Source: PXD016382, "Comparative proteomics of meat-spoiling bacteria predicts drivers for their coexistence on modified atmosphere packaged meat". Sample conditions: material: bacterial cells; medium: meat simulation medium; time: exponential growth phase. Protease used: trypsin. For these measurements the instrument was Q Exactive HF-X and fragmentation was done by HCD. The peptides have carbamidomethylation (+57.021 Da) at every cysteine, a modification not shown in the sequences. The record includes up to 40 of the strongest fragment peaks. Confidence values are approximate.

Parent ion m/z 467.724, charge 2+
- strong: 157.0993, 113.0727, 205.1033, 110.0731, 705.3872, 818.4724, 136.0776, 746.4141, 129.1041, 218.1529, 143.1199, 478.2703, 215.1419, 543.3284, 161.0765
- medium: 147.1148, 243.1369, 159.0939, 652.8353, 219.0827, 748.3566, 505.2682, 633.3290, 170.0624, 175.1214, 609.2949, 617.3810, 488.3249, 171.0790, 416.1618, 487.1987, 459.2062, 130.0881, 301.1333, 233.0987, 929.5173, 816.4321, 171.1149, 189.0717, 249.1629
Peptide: WDTLEDR (90%)
PTMs: none
Matched intensity: 10%
Bonds covered: 3 of 6
Marked peaks:
| m/z | ion |
|---|---|
| 159.0939 | Imm-W |
| 175.1214 | y1+ |
| 459.2062 | precursor-NH3++ |
| 633.3290 | y5+ |
| 748.3566 | y6+ |